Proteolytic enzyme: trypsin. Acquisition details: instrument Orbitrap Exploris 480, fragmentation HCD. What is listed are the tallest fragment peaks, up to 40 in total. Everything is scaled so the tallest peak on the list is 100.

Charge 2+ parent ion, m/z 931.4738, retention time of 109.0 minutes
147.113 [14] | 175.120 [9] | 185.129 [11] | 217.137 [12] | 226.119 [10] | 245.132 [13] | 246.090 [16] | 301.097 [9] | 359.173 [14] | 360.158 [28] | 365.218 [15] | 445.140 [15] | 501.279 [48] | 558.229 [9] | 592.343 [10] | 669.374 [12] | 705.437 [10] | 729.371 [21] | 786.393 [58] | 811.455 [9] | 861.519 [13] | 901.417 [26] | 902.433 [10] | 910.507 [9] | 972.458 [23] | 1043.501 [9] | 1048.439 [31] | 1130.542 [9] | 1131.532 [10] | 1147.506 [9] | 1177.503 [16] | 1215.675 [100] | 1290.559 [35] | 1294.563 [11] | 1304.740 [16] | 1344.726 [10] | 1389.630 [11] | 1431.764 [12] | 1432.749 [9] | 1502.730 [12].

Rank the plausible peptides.
LMDASEPQEGVINIAFK
Reliability: near certain, 99%
Runners-up: none

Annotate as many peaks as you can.
- y1, 147.113
- y3, 365.218
- y5, 592.343
- y6, 705.437
- y8, 861.519
- y11, 1215.675
- y12, 1344.726
- y13, 1431.764
- b2, 245.132
- b3, 360.158
- a2, 217.137
Likely interfering peptide: NMITGAAQM[+15.9949]DGAILVC[+57.0215]SAADGPMPQTR/3 at m/z 931.43, with y1 175.120, b2 246.090, b3 359.173, y4 501.279, y6 729.371, y7 786.393, y8 901.417, y9 972.458, y10 1043.501, b12 1177.503, y12 1290.559, y13 1389.630, b15 1502.730